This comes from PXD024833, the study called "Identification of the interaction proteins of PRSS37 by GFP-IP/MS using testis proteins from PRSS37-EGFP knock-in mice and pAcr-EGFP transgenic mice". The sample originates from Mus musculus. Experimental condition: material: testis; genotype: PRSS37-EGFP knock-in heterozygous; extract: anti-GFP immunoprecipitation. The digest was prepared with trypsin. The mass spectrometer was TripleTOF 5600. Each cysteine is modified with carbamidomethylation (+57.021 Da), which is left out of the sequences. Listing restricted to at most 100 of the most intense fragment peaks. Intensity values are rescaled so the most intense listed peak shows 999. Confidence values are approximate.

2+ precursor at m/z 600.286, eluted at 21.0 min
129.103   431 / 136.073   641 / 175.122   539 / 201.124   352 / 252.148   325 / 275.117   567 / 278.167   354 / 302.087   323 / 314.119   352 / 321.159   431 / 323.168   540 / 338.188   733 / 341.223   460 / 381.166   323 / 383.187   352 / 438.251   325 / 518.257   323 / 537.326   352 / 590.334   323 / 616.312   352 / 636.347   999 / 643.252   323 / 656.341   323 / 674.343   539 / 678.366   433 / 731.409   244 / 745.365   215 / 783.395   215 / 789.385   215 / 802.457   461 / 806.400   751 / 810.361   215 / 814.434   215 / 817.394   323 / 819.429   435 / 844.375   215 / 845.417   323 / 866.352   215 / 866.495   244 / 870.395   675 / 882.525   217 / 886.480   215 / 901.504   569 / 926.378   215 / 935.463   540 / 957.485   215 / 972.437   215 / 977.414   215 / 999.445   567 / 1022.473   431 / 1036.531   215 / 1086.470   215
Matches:
  LSESM(ox)AQVYR (secure)
Explained intensity: 25%; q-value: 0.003; Source protein: Tudor domain-containing protein 6 (Tdrd6, P61407); Protein's organism: Mus musculus; Order not shown by the fragments: E3-S4, A6-V8, Y9-R10
Peak assignments: y5+ (636.347); y2+ (338.188); imm(Y) (136.073); y8+ (999.445); y8-CH4SO+ (935.463); y2-NH3+ (321.159); b2+ (201.124); y6+ (783.395); b8-H2O+ (844.375); y9+ (1086.470)